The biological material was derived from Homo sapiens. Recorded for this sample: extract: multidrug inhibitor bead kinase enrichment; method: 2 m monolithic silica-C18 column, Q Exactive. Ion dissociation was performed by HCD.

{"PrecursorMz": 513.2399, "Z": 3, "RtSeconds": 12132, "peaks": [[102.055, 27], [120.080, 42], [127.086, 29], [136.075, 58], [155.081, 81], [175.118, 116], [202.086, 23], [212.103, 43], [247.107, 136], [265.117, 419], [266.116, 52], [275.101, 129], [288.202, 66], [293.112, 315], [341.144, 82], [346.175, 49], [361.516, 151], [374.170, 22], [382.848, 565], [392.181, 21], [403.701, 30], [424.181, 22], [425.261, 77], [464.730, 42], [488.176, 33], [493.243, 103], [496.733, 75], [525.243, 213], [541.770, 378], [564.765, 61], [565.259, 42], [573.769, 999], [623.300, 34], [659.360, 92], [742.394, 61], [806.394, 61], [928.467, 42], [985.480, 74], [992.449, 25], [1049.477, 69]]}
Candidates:
1) EYVPGGEM[Oxidation]FSHLR - 99%
Matched intensity: 90%
Precursor neutral mass: 1536.698 Da
Residues the ladder does not order: E1-Y2, G6-E7, F9-S10
Peak labels: a1 102.055 | imm F 120.080 | int PG-CO 127.086 | imm Y 136.075 | int PG 155.081 | y1 175.118 | int PGG 212.103 | a2 265.117 | b2-H2O 275.101 | y2 288.202 | b2 293.112 | int PGGE 341.144 | b3-H2O 374.170 | y10+++ 382.848 | b3 392.181 | y6++ 403.701 | y3 425.261 | y8-CH4SO++ 464.730 | int PGGEM[Oxidation] 488.176 | y9-CH4SO++ 493.243 | y8++ 496.733 | y9++ 525.243 | y10-CH4SO++ 541.770 | y10-H2O++ 564.765 | y10-NH3++ 565.259 | y10++ 573.769 | y11++ 623.300 | y5 659.360 | y6-CH4SO 742.394 | y6 806.394 | y9-CH4SO 985.480 | y8 992.449 | y9 1049.477